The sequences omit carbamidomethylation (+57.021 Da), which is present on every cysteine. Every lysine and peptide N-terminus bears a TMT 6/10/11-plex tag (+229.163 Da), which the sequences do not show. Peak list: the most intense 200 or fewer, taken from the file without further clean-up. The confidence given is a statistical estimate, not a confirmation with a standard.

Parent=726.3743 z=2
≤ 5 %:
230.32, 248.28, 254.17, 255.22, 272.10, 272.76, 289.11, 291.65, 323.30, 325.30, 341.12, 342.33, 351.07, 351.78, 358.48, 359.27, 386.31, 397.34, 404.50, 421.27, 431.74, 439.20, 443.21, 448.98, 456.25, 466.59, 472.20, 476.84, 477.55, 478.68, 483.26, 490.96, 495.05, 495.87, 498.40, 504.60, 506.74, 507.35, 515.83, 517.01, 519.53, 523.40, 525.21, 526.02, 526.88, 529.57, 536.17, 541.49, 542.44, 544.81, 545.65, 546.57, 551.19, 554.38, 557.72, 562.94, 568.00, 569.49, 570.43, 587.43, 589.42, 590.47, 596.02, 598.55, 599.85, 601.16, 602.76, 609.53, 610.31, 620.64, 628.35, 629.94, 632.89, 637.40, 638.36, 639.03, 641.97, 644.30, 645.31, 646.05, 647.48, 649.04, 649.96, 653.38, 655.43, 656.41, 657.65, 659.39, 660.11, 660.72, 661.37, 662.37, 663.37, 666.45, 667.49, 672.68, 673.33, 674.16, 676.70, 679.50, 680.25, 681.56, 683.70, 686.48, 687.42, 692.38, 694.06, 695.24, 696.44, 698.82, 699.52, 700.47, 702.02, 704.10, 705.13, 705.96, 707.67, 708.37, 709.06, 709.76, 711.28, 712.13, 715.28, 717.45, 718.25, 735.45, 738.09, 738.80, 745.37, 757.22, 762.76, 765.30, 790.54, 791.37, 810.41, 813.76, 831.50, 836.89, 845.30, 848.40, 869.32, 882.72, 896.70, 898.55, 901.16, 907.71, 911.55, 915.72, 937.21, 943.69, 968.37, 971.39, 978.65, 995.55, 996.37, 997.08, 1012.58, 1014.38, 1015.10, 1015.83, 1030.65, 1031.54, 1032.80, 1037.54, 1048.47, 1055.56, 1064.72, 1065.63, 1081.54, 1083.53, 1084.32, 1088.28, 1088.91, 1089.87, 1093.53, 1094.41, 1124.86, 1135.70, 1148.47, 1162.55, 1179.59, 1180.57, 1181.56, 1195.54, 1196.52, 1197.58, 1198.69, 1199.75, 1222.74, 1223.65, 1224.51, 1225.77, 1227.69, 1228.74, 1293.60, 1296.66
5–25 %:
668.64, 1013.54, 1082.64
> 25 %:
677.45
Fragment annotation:
mz,ion
272.10,y2
341.12,y3-H3PO4
439.20,y3
677.45,p-H3PO4++
717.45,p-H2O++
1013.54,b5
1014.38,b5 iso1
1082.64,b6-H3PO4
1083.53,b6-H3PO4 iso1
ID: SSHKDS[Phospho]PR
Estimated confidence: very likely
PTMs: phosphorylation on S6; Chemical formula: C52[13C]8H101N16[15N]2O21P; Mass error: +0.4 ppm; Share of listed intensity explained: 69%; Backbone bonds with an ion: 2 of 7; Protein: U2 snRNP-associated SURP motif-containing protein (U2surp, Q6NV83); Location: 969-976; Protein's organism: Mus musculus; Precursor neutral mass: 1450.734 Da

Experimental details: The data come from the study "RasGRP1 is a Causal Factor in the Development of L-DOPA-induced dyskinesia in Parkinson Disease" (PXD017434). The sample was obtained from Mus musculus. Sample conditions: material: striatum; treatment: L-DOPA; extract: phosphopeptide enrichment (Fe-NTA). The proteins had been digested by trypsin. Fragmentation: CID; instrument: Orbitrap Fusion. Fragment m/z values are accurate only to about 0.5.